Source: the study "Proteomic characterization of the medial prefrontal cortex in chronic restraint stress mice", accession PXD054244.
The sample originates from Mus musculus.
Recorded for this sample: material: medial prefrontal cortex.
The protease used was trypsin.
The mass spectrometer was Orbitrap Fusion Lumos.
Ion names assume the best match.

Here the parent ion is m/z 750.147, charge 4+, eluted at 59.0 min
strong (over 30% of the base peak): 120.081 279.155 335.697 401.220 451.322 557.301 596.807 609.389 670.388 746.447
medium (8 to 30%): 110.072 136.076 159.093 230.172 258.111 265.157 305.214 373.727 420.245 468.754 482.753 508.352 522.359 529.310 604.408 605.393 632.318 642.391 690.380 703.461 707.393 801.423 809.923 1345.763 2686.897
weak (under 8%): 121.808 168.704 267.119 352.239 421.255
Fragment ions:
y1 +K[TMTpro]: 451.322
y2 +A: 522.359
y3 +S: 609.389
y4 +H: 746.447
y4++: 373.727
b1 +[TMTpro]-D: 420.245
b2 +H: 557.301
b2++: 279.155
b3 +L: 670.388
b3++: 335.697
b4 +M: 801.423
b4++: 401.220
b5++ +Y: 482.753
b7++ +LD: 596.807
b8++ +A: 632.318
y11-NH3++: 809.923
a2: 529.310
a3: 642.391
int. QE: 258.111
imm. H: 110.072
imm. F: 120.081
imm. Y: 136.076
imm. W: 159.093
whole tag: 305.214
Best candidate: [TMTpro]-DHLMYLDAVQEFADWLHSAK[TMTpro]
Confidence in the match: 0.99
Mods: a TMTpro tag on the N-terminus and a TMTpro tag on K20; Molecular formula: C125[13C]14H207N29[15N]4O38S; Backbone bonds with an ion: 11 of 19; Protein match: Nesprin-1 (Syne1, Q6ZWR6); Location: 2839-2858